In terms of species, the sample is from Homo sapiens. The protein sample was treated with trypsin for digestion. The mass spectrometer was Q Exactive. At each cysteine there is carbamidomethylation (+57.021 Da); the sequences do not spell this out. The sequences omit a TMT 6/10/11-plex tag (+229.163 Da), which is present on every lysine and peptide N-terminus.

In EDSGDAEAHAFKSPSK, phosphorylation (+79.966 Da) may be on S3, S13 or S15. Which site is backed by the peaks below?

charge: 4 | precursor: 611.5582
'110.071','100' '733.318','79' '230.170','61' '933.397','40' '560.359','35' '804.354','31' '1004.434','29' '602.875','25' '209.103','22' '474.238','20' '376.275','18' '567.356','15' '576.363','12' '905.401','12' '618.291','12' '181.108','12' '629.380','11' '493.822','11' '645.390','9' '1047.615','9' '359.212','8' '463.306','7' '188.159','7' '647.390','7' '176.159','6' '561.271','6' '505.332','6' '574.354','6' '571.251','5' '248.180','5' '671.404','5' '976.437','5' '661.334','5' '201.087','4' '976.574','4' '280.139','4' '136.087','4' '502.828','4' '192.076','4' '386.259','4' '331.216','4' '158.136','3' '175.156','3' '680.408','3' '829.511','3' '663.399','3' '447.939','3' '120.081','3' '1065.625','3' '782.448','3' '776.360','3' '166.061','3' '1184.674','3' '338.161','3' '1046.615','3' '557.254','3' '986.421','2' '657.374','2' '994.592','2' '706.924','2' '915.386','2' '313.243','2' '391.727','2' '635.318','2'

Result: site S13, EDSGDAEAHAFKS[+79.9663]PSK. Ion evidence (y2 at 463.306 and y3 at 560.359) fits S13, not S15. ion(s): b5 at 733.318, b6 at 804.354 and b7 at 933.397 | fits: S13 | does not fit: S3.

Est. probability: 99%
Peak labels:
y1	376.275
y2	463.306
y3	560.359
b1	359.212
b2	474.238
b3	561.271
b4	618.291
b5	733.318
b6	804.354
b7	933.397
b8	1004.434
b9++	571.251
y4-H3PO4	629.380
y5-H3PO4++	493.822
y6-H3PO4++	567.356
y7-H3PO4++	602.875
y8-H3PO4++	671.404
y9-H3PO4++	706.924
b7-H2O	915.386
b8-H2O	986.421
a1	331.216
a6	776.360
a7	905.401
a8	976.437
int(AH-CO)	181.108
int(AE)	201.087
int(AH)	209.103
int(AHA)	280.139
int(FK)	505.332
imm H	110.071
imm F	120.081
cleaved tag	230.170